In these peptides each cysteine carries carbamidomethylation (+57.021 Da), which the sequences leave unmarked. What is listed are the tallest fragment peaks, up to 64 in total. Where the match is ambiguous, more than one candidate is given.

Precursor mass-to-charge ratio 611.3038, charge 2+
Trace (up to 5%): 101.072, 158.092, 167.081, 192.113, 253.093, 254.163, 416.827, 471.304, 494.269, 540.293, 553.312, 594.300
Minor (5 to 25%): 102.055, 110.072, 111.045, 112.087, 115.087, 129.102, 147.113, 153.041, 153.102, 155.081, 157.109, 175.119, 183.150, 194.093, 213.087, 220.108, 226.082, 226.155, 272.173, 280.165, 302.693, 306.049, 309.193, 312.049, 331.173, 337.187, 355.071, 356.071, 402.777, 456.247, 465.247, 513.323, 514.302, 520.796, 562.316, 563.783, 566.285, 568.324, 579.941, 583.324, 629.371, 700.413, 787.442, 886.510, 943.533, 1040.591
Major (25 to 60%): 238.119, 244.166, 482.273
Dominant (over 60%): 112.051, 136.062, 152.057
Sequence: T(ph)PGVSASAAKPR
Est. probability: 0.99
Modifications: phosphorylation on T1
Elemental formula: C48H85N16O19P
Calculated monoisotopic mass: 1220.5915 Da
Precursor mass error: +1.3 ppm
Bond coverage: 9 of 11
Precursor neutral mass: 1220.593 Da
Order not shown by the fragments: S7-A8, A9-K10
Annotation: y1 = 175.119; y2 = 272.173; y4 = 471.304; y6 = 629.371; y7 = 700.413; y8 = 787.442; y9 = 886.510; y10 = 943.533; y11 = 1040.591; y11 2+ = 520.796; y1-H2O = 157.109; y1-NH3 = 158.092; y2-H2O = 254.163; b3-H3PO4 = 238.119; b4-H3PO4 = 337.187; precursor-H3PO4 2+ = 562.316; imm(R-NH3) = 112.087

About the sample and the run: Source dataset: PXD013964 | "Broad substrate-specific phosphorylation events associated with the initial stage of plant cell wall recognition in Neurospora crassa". Organism of origin: Neurospora crassa. Experimental condition: strain: FGSC 2489; genotype: wild type; medium: Vogel's salts, pre-grown on 2% sucrose; treatment: glucomannodextrins; dose: 2 mM; time: 2 minute; extract: IMAC phosphopeptide enrichment. The spectra were recorded on Q Exactive.